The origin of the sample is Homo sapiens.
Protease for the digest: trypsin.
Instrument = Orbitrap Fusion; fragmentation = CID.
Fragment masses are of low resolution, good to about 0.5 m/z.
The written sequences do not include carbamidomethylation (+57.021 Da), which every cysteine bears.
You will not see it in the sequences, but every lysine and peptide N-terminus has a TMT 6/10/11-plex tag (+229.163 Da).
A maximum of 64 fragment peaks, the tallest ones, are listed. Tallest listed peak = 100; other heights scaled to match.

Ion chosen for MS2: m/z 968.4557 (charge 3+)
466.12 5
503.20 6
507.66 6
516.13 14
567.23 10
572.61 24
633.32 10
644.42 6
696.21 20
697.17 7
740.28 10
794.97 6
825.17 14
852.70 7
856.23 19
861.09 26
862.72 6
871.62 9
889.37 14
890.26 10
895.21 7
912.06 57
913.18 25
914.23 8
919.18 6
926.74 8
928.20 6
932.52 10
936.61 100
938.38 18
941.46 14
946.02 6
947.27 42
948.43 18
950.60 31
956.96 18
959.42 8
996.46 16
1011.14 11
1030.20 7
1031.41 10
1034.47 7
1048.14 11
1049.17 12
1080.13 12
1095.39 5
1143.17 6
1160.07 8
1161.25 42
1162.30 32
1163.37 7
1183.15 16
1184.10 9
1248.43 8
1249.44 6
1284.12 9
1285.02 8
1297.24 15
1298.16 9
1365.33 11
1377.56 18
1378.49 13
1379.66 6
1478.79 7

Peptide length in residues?
25 residues.

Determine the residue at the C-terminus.
Arginine (R).

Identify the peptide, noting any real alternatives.
FQGASNLTLSETQNGDVSEETM(ox)GSR
How sure: 99%

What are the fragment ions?
y4 = 466.12, y5 = 567.23, y6 = 696.21, y7 = 825.17, y8 = 912.06, y9 = 1011.14, y11 = 1183.15, y12 = 1297.24, y16^2+ = 871.62, y17^2+ = 928.20, b7 = 947.27, b8 = 1048.14, b9 = 1161.25, b10 = 1248.43, b11 = 1377.56, b12^2+ = 740.28, b14^2+ = 861.09, b15^2+ = 889.37, b17^2+ = 996.46, b24^2+ = 1365.33, y8-17 = 895.21, y16-18^2+ = 862.72, b19-18^2+ = 1095.39, b22-18^2+ = 1284.12, y6 13C = 697.17, y8 13C = 913.18, b7 13C = 948.43, b9 13C = 1162.30, y11 13C = 1184.10, b10 13C = 1249.44, y12 13C = 1298.16, b11 13C = 1378.49

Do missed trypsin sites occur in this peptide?
There are none.

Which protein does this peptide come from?
ATP-dependent RNA helicase DDX18 (DDX18, Q9NVP1), residues 27 to 51.

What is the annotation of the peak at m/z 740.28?
What appears at m/z 740.28 is b12^2+, namely the first 12 residues (FQGASNLTLSET), charge 2+.